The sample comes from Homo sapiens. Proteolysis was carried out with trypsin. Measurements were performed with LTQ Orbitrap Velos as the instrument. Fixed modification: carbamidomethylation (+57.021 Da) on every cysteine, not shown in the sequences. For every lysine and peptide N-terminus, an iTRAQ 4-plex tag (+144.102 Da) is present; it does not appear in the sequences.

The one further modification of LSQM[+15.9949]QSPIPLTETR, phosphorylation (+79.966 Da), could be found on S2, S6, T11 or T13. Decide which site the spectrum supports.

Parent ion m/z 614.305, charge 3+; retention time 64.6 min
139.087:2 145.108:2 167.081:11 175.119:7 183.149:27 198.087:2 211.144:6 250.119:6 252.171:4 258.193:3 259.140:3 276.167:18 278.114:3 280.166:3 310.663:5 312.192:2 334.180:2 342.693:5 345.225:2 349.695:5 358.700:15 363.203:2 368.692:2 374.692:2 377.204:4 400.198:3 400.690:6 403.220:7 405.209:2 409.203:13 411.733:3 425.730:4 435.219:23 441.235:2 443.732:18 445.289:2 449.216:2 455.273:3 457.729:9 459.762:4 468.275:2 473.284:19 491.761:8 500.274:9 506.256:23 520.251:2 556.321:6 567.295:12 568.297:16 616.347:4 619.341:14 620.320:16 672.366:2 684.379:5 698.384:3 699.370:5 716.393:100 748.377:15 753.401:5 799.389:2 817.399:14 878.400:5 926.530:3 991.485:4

site: S6 | peptide: LSQM[+15.9949]QS[+79.9663]PIPLTETR. b3 at 473.284, b4 at 620.320 and b5 at 748.377 can be matched with the modification on S6, but not with it on S2. y6^2 at 358.700, y4 at 506.256 and y6 at 716.393 will fit S6 but will not fit T11. The observation of y2 at 276.167, y4 at 506.256 and y6 at 716.393 is consistent with S6 and inconsistent with T13.

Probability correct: 99%
Fragment assignments: 145.108 is whole tag | 175.119 is y1 | 183.149 is int PI-CO | 211.144 is int PI | 258.193 is b1 | 259.140 is y2-NH3 | 276.167 is y2 | 312.192 is int PLT | 345.225 is b2 | 349.695 is y6-H2O^2 | 358.700 is y6^2 | 405.209 is y3 | 441.235 is int PLTE | 445.289 is a3 | 455.273 is b3-H2O | 473.284 is b3 | 506.256 is y4 | 556.321 is b4-CH4SO | 619.341 is y5 | 620.320 is b4 | 684.379 is b5-CH4SO | 698.384 is y6-H2O | 699.370 is y6-NH3 | 716.393 is y6 | 748.377 is b5 | 817.399 is b6-H3PO4 | 926.530 is y8